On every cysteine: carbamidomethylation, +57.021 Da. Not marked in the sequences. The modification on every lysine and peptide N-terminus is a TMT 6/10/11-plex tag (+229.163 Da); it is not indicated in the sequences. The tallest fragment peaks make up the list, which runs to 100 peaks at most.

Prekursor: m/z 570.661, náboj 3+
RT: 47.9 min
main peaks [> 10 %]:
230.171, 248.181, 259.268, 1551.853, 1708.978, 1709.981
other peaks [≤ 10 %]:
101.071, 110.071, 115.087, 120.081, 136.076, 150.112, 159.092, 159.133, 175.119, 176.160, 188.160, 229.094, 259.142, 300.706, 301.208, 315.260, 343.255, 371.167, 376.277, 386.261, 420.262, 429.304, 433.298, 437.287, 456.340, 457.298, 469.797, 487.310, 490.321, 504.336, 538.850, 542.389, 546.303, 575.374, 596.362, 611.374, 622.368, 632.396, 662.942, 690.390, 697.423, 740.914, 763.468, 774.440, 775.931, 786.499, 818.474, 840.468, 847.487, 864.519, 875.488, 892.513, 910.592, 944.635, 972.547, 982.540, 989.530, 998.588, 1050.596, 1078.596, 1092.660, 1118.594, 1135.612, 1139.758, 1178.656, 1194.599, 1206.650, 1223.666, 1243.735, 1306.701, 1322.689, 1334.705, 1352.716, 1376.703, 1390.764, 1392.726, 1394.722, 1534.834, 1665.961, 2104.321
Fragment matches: 376.277 y1 +K; 504.336 y2 +Q; 575.374 y3 +A; 632.396 y4 +G; 818.474 y5 +W; 343.255 b1 +L; 892.513 b5; 1078.596 b6 +W; 1135.612 b7 +G; 1206.650 b8 +A; 1334.705 b9 +Q; 487.310 y2-NH3; 1194.599 y8-NH3; 611.374 b3-NH3; 774.440 b4-NH3; 875.488 b5-NH3; 1118.594 b7-NH3; 315.260 a1; 864.519 a5; 1050.596 a6; 1178.656 a8; 1709.981 precursor; 101.071 immonium Q; 136.076 immonium Y; 159.092 immonium W; 230.171 whole tag
Peptide call: LREYTWGAQK
Match confidence: 99%
Chemical formula: C73[13C]8H126N18[15N]2O20
Explained intensity: 29%
Cleavages seen: 6 of 9
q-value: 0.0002
Source protein: Putative NAD(P)H nitroreductase YfkO (yfkO, O34475)
Protein positions: 65-74
Organism: Bacillus subtilis
Order taken from the database: R2-T5

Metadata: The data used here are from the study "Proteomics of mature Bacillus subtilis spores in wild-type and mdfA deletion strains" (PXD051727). The analysed material came from Bacillus subtilis PY79. Experimental condition: strain: PY79; material: mature spores; extract: high pH reversed-phase peptide fraction; fraction: 8. The digesting enzyme was trypsin. Measurements were performed with Orbitrap Fusion as the instrument.